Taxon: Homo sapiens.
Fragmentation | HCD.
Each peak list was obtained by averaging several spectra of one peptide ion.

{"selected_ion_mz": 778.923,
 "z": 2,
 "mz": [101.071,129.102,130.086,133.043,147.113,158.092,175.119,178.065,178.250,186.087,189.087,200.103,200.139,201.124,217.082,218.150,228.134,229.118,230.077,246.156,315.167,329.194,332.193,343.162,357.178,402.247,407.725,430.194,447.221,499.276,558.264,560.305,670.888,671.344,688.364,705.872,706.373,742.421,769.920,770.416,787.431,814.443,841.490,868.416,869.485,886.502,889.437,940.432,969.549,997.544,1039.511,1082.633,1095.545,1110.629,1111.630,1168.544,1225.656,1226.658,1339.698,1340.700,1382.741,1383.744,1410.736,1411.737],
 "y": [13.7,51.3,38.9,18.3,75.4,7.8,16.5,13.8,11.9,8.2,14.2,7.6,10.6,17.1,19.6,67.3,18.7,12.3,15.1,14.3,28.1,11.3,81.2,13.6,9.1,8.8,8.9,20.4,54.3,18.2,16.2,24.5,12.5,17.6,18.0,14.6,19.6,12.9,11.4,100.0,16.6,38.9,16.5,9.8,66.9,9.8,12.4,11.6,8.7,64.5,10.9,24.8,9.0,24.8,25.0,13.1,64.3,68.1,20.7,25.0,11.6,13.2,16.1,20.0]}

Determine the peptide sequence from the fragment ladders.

Precursor (2+) at m/z 778.923: neutral mass 1555.831 Da.

With water plus a proton (19.018) as the starting point, the y ladder from the C-terminus reads:
y1 147.113: +128.095 = K
y2 218.150: +71.037 = A
y3 332.193: +114.043 = N
y4 447.221: +115.028 = D
y5 560.305: +113.084 = L/I
y6 688.364: +128.059 = Q
y7 787.431: +99.067 = V
y8 886.502: +99.071 = V
What is left from the last y ion to MH+: 670.34 = a gap, not read here

Start at 1.007 (a proton) and follow the b series from the N-terminus:
b2 217.082: +216.075 = a gap (could be C + L/I, or D + T, or E + S, in either order)
b ion 558.264: +341.182 = a gap, not read here
b ion 671.344: +113.080 = L/I
b ion 770.416: +99.072 = V
b ion 869.485: +99.069 = V
b ion 997.544: +128.059 = Q
b ion 1110.629: +113.085 = L/I
b ion 1225.656: +115.027 = D
b ion 1339.698: +114.042 = N
b ion 1410.736: +71.038 = A
Last b -> MH+ - H2O (whole peptide): 128.09 = K

Putting the steps together: <gap 216.075><gap 341.182>LVVQLDNAK. This is not a full sequence. L is written for L/I.

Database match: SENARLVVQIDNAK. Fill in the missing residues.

216.075 Da is SE, whose residues add up to 216.075.
341.182 Da is NAR, whose residues add up to 341.181.
Calculated mass 1555.832 Da; observed 1555.831 Da.

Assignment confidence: 0.99
Annotation:
147.113  y1+
218.150  y2+
332.193  y3+
447.221  y4+
560.305  y5+
688.364  y6+
787.431  y7+
886.502  y8+
670.888  y12++
217.082  b2+
558.264  b5+
671.344  b6+
770.416  b7+
869.485  b8+
997.544  b9+
499.276  b9++
1110.629  b10+
1225.656  b11+
1339.698  b12+
1410.736  b13+
705.872  b13++
129.102  y1-H2O+
130.086  y1-NH3+
200.139  y2-H2O+
201.124  y2-NH3+
315.167  y3-NH3+
430.194  y4-NH3+
189.087  a2+
742.421  a7+
841.490  a8+
969.549  a9+
1082.633  a10+
1382.741  a13+
769.920  precursor-H2O++
158.092  int. NA-CO
186.087  int. NA
228.134  int. VQ
229.118  int. ID
230.077  int. DN
343.162  int. IDN
357.178  int. QID
101.071  Imm-Q
706.373  b13++ isotope
1111.630  b10+ isotope
1226.658  b11+ isotope
1340.700  b12+ isotope
1383.744  a13+ isotope
1411.737  b13+ isotope